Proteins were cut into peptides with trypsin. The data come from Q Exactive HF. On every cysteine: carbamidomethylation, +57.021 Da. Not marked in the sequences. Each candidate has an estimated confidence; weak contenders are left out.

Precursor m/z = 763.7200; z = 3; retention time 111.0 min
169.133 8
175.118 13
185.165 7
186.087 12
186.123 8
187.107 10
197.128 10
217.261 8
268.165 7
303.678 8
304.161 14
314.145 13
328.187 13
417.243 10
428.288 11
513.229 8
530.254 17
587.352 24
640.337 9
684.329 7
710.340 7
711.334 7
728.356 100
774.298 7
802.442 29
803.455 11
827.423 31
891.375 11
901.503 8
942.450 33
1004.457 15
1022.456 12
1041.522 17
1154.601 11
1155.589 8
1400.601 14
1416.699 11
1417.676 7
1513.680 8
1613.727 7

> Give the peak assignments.
| m/z | ion |
|---|---|
| 175.118 | y1 |
| 304.161 | y2 |
| 728.356 | y6 |
| 827.423 | y7 |
| 942.450 | y8 |
| 1041.522 | y9 |
| 1154.601 | y10 |
| 187.107 | b2 |
| 1022.456 | b9 |
| 513.229 | y4-NH3 |
| 710.340 | y6-H2O |
| 711.334 | y6-NH3 |
| 268.165 | b3-H2O |
| 891.375 | b8-H2O |
| 1004.457 | b9-H2O |
| 169.133 | VP-CO internal |
| 197.128 | VP internal |
| 328.187 | IVD internal |

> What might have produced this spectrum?
VSVEDDYTLIIVDVPTPEER
Match confidence: very high

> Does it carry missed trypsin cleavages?
Count: 0.

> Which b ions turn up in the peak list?
b2 and b9.

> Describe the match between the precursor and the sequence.
Referenced to the computed m/z of 763.7214, the error is -1.8 ppm.

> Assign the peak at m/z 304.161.
That's y2 at m/z 304.161, in other words the last 2 residues (ER), charge 1+.